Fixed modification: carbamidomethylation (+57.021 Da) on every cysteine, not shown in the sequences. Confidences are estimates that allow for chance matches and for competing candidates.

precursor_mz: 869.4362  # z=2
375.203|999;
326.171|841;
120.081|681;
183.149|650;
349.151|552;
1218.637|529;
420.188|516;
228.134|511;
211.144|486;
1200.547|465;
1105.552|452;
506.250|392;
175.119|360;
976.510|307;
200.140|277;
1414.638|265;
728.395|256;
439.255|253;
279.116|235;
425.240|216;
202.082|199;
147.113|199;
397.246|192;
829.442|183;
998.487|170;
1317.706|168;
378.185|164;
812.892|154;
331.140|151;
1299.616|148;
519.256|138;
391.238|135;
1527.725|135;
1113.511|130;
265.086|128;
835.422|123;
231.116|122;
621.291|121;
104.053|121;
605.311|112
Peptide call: IPLDVSDYTLDDMIK (prob. 0.99)
Chemical formula: C77H124N16O27S | Precursor error: +2.1 ppm | Matched intensity: 38% | Backbone bonds with an ion: 11 of 14 | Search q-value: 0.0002 | From protein: RNA annealing protein YRA2 (YRA2, P36036) | Protein's organism: Saccharomyces cerevisiae | Neutral mass: 1736.858 Da
Fragment matches: 104.053 (immonium M), 147.113 (y1), 183.149 (a2), 211.144 (b2), 326.171 (internal PLD), 391.238 (y3), 425.240 (internal PLDV), 439.255 (b4), 621.291 (y5), 812.892 (y14^2), 835.422 (y7), 998.487 (y8), 1113.511 (y9), 1200.547 (y10), 1299.616 (y11), 1414.638 (y12), 1527.725 (y13)

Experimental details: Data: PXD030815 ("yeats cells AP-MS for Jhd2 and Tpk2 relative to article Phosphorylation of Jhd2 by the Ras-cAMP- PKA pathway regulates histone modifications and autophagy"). The sample analysed here came from Saccharomyces cerevisiae. The sample: material: affinity-purified protein complexes from cell lysate; medium: YPD rich medium; time: grown to OD600 1.0; extract: anti-FLAG or IgG bead affinity purification, on-bead trypsin digest. Enzymatic digestion was performed using trypsin. MS/MS on Q Exactive HF, fragmentation by HCD.